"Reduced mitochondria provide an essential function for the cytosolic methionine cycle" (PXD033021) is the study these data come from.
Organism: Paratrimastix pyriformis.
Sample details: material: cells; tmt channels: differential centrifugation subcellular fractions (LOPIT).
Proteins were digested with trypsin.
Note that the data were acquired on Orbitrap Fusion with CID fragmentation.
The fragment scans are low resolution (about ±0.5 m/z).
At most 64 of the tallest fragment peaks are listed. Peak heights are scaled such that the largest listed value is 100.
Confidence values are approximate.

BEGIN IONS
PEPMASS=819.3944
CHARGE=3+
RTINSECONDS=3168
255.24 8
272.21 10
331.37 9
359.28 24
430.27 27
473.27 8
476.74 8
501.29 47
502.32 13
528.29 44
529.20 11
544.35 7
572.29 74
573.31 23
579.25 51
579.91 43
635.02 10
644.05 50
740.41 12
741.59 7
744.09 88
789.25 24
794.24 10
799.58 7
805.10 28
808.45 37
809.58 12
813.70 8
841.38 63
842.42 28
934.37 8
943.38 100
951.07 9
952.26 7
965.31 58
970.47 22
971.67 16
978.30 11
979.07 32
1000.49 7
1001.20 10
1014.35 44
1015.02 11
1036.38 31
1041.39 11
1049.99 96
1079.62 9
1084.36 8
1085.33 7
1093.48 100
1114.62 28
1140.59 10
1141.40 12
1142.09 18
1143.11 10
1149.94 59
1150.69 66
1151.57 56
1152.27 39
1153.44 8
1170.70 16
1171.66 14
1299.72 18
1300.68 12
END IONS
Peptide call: [+229.1629]-EAAAPATEAEEC[+57.0215]RPSQ[+0.9840]AANPR
Estimated confidence: 90%
Elemental formula: C97[13C]4H163N30[15N]O38S; Error: +0.5 ppm; Share of listed intensity explained: 62%; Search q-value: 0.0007; Precursor neutral mass: 2455.161 Da; Order not shown by the fragments: P5-A6, T7-E8, A9-E10, C12-R13, P14-Q16
Peak assignments:
y2: 272.21
b1: 359.28
b2: 430.27
a3: 473.27
b3: 501.29
b3 M+1: 502.32
y5: 528.29
y5 M+1: 529.20
a4: 544.35
b4: 572.29
b4 M+1: 573.31
y10(2+): 579.25
y11-H2O(2+): 635.02
y11(2+): 644.05
b6: 740.41
b6 M+1: 741.59
y13(2+): 744.09
y14(2+) or b13(2+): 808.45
p-H2O(3+): 813.70
y8: 841.38
y8 M+1: 842.42
y17(2+): 943.38
b16(2+): 965.31
b8: 970.47
y18(2+): 978.30
b17(2+): 1000.49
y19(2+): 1014.35
b18(2+): 1036.38
b19(2+): 1093.48
b20(2+): 1141.40
b10: 1170.70
b10 M+1: 1171.66
b11: 1299.72
b11 M+1: 1300.68